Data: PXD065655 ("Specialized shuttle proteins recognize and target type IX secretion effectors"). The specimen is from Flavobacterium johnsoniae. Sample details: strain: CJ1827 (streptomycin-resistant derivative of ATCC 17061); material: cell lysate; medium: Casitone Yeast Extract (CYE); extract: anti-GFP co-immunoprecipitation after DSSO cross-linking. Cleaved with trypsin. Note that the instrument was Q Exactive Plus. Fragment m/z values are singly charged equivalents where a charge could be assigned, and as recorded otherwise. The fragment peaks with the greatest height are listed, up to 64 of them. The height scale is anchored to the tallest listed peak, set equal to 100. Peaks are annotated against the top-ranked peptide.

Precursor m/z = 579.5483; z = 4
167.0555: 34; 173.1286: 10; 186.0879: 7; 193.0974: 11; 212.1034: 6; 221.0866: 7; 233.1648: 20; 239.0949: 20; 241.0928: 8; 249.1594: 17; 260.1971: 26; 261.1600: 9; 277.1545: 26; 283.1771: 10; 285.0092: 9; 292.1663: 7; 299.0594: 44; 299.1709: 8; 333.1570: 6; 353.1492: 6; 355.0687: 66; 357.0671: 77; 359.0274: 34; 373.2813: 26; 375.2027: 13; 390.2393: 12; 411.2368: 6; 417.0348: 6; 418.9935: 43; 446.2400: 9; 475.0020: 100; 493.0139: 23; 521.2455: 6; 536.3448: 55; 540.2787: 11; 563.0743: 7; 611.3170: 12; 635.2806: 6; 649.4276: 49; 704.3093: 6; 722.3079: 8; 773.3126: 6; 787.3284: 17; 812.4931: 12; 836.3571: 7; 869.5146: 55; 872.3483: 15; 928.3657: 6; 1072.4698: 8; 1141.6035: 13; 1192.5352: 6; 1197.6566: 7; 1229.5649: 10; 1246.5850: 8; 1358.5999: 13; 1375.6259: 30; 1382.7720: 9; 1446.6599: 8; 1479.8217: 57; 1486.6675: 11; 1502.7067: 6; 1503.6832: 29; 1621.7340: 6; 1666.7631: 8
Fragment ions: y(12) 1479.8217 | y(4) 536.3448 | y(7) 869.5146 | y(5) 649.4276 | b(11) 1375.6259 | b(13) 1503.6832 | y(2) 260.1971 | y(3) 373.2813 | b(11)-NH3 1358.5999 | LYL internal 390.2393 | y(6) 812.4931 | PK(+57.02)QEA internal 611.3170 | PK(+57.02)QE internal 540.2787 | b(13)-NH3 1486.6675 | b(10)-NH3 1229.5649 | y(11) 1382.7720 | b(12) 1446.6599 | b(14) 1666.7631 | b(10) 1246.5850 | b(6) 722.3079 | b(7) 836.3571 | y(10) 1197.6566 | b(2) 292.1663 | b(5) 635.2806 | b(6)-NH3 2+ 353.1492 | PK(+57.02)Q internal 411.2368
First choice: YKDNNSNPK(+57.02)QEAGYLYLIK (more likely than not) or YKDNNSNPKQE(+57.02)AGYLYLIK (less likely)
The site of the modification is ambiguous.
Organism: Flavobacterium johnsoniae
Neutral mass: 2314.164 Da